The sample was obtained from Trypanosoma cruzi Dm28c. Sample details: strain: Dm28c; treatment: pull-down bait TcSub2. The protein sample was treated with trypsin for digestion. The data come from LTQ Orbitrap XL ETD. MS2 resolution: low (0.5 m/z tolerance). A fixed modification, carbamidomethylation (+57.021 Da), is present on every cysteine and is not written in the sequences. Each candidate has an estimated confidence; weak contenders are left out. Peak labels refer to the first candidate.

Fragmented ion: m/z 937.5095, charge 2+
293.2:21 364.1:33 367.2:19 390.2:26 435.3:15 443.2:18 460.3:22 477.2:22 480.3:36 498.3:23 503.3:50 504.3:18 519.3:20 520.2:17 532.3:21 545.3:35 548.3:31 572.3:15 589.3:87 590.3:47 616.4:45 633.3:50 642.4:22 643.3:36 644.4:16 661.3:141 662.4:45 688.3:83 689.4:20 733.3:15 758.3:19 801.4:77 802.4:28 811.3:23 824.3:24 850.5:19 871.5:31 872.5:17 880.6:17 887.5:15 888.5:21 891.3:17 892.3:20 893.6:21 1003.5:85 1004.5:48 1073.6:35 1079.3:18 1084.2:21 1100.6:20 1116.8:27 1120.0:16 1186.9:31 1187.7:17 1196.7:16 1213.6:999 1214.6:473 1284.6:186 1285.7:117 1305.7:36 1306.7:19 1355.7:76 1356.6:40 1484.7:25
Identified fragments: 460.3 [y5] | 589.3 [y6] | 688.3 [y7] | 801.4 [y8] | 1003.5 [y10] | 1213.6 [y12] | 1284.6 [y13] | 1355.7 [y14] | 1484.7 [y15] | 390.2 [b3] | 519.3 [b4] | 590.3 [b5] | 661.3 [b6] | 871.5 [b8] | 1073.6 [b10] | 1285.7 [b12] | 643.3 [b6-H2O] | 633.3 [a6] | 644.4 [b6-H2O isotope] | 662.4 [b6 isotope] | 689.4 [y7 isotope] | 802.4 [y8 isotope] | 872.5 [b8 isotope] | 1004.5 [y10 isotope] | 1214.6 [y12 isotope] | 1356.6 [y14 isotope]
Assignment: LLYEAAPLAMLVEQAGGK (confidence 99%)
Mods: none
Molecular formula: C85H140N20O25S
Calculated mass: 1873.0019 Da
Explained intensity: 76%
Order taken from the database: L1-Y3, P7-L8, A9-M10, Q14-K18